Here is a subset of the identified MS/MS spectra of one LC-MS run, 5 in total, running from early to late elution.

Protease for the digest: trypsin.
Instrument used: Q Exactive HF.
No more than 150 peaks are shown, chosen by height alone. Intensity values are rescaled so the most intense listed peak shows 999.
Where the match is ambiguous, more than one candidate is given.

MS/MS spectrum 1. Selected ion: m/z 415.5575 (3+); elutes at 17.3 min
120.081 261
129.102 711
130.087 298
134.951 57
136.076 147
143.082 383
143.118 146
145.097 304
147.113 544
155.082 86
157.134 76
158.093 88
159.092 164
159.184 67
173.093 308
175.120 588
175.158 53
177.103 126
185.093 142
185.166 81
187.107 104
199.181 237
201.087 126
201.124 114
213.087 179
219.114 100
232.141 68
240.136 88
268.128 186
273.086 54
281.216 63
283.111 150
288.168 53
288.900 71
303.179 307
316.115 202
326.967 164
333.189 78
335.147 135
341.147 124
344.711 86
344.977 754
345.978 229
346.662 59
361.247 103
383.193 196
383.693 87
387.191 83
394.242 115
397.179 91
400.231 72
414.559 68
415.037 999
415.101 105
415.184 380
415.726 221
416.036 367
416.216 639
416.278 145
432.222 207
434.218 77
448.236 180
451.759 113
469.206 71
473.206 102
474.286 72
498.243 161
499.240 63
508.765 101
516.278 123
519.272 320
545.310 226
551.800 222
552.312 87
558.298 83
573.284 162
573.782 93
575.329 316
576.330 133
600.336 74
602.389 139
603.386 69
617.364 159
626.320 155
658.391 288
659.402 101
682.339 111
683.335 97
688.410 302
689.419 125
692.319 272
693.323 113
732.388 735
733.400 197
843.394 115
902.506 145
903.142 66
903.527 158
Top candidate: AAAEDVINKASR
ID confidence: 99%
Annotation: {"143.082": "b2", "158.093": "y1-NH3", "175.120": "y1", "288.168": "y5 2+", "316.115": "int AED", "333.189": "y3", "344.711": "y6 2+", "394.242": "y7 2+", "415.184": "int AEDV", "448.236": "b9-NH3 2+", "451.759": "y8 2+", "516.278": "y9 2+", "551.800": "y10 2+", "558.298": "y5-NH3", "575.329": "y5", "576.330": "y5 M+1", "688.410": "y6", "689.419": "y6 M+1", "902.506": "y8"}

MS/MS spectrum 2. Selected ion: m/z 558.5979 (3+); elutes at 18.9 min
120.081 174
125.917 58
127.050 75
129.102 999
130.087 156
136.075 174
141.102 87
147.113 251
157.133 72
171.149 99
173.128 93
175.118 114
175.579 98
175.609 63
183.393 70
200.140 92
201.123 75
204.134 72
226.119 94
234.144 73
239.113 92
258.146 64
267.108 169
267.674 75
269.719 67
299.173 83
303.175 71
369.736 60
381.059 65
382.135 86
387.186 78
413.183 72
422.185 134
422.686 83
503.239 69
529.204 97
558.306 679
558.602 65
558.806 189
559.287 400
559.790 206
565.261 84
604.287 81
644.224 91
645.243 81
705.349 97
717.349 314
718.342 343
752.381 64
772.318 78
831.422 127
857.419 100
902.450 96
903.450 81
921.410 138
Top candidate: HEDFDKAINAQEEK
ID confidence: 99%
Annotation: {"120.081": "imm(F)", "129.102": "y1-H2O", "130.087": "y1-NH3", "147.113": "y1", "239.113": "a2", "258.146": "y2-H2O", "267.108": "b2", "299.173": "int AIN", "382.135": "b3", "387.186": "y3-H2O", "413.183": "b7-H2O 2+", "422.185": "b7 2+", "422.686": "b7 2+ M+1", "529.204": "b4", "604.287": "y5", "644.224": "b5", "718.342": "y6", "772.318": "b6", "831.422": "y7", "902.450": "y8", "903.450": "y8 M+1"}

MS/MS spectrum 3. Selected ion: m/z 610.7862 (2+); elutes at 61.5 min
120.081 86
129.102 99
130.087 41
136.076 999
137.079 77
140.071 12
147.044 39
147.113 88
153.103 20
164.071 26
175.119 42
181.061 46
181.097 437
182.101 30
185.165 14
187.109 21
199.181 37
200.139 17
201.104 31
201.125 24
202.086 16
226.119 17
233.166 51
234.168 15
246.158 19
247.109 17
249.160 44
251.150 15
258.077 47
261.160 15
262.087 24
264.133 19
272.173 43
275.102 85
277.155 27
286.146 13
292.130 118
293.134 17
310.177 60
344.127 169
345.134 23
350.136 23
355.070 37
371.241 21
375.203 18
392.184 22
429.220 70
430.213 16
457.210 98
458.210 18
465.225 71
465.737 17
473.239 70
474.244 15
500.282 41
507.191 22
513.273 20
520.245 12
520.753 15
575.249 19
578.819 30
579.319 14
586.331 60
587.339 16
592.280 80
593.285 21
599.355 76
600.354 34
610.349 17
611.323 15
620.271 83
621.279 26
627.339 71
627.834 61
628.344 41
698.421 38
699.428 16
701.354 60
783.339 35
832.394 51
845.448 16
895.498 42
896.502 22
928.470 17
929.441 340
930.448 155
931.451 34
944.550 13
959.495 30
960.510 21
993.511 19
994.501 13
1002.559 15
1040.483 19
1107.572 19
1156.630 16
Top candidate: YQPMDLYYK
ID confidence: 99%
Annotation: {"129.102": "y1-H2O", "130.087": "y1-NH3", "136.076": "imm(Y)", "137.079": "imm(Y) M+1", "147.113": "y1", "226.119": "int QP", "249.160": "int LY-CO", "264.133": "a2", "275.102": "b2-NH3", "277.155": "int LY", "292.130": "b2", "293.134": "b2 M+1", "310.177": "y2", "344.127": "int PMD", "345.134": "int PMD M+1", "392.184": "int DLY", "457.210": "int PMDL", "458.210": "int PMDL M+1", "465.225": "y7 2+", "473.239": "y3", "474.244": "y3 M+1", "520.245": "y8-H2O 2+", "520.753": "y8-NH3 2+", "586.331": "y4", "587.339": "y4 M+1", "701.354": "y5", "783.339": "int PMDLYY", "832.394": "y6", "929.441": "y7", "930.448": "y7 M+1", "931.451": "y7 M+2", "1040.483": "y8-NH3"}

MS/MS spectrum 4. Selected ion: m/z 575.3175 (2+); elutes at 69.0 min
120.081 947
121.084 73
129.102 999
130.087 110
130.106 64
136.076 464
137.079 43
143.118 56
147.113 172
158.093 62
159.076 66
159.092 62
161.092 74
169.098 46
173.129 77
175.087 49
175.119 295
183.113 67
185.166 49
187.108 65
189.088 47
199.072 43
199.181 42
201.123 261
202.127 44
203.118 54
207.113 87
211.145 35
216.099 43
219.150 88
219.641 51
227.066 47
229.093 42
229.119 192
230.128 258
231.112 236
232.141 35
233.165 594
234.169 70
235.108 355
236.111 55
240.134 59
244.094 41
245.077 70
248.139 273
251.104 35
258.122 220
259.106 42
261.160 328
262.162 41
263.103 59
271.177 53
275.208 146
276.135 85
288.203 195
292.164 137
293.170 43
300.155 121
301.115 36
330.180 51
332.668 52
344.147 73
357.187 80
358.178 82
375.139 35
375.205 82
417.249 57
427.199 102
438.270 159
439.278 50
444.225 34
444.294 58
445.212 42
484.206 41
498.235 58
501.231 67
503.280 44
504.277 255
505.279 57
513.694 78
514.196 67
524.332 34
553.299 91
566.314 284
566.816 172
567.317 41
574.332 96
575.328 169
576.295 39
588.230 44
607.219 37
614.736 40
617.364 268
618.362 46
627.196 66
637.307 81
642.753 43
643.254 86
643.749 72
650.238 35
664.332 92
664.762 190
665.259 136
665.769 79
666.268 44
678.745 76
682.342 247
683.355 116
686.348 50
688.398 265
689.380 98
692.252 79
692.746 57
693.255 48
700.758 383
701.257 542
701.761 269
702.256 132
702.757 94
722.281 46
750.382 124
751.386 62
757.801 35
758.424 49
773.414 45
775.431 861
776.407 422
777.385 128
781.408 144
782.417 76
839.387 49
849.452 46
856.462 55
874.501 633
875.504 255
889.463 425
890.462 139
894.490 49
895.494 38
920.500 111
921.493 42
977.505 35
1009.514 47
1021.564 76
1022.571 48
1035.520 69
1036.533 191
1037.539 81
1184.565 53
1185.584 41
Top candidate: QFVSALSELR
ID confidence: 99%
Annotation: {"120.081": "imm(F)", "121.084": "imm(F) M+1", "158.093": "y1-NH3", "175.119": "y1", "248.139": "a2", "258.122": "b2-H2O", "259.106": "b2-NH3", "271.177": "y2-NH3", "276.135": "b2", "288.203": "y2", "357.187": "b3-H2O", "358.178": "b3-NH3", "375.205": "b3", "417.249": "y3", "444.225": "b4-H2O", "445.212": "b4-NH3", "504.277": "y4", "505.279": "y4 M+1", "566.314": "p-H2O 2+", "566.816": "p-H2O 2+ M+1", "567.317": "p-H2O 2+ M+2", "617.364": "y5", "618.362": "y5 M+1", "688.398": "y6", "775.431": "y7", "874.501": "y8", "875.504": "y8 M+1", "1021.564": "y9", "1022.571": "y9 M+1"}

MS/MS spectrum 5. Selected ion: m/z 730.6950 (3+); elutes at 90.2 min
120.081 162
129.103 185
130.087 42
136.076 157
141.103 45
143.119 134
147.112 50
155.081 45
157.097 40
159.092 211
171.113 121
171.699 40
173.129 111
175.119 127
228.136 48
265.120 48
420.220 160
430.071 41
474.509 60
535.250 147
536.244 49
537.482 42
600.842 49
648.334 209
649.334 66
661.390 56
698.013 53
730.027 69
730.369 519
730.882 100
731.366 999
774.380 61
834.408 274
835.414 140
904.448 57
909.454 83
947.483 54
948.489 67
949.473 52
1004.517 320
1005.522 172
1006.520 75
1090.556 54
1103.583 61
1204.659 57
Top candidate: VASEDSGAPTATVGLWIDTGSR
ID confidence: 90%
Annotation: {"129.103": "int VG-CO", "143.119": "a2", "157.097": "int VG", "159.092": "imm(W)", "171.113": "b2", "175.119": "y1", "420.220": "y4", "535.250": "y5", "648.334": "y6", "649.334": "y6 M+1", "834.408": "y7", "835.414": "y7 M+1", "947.483": "y8", "1004.517": "y9", "1005.522": "y9 M+1", "1006.520": "y9 M+2", "1103.583": "y10"}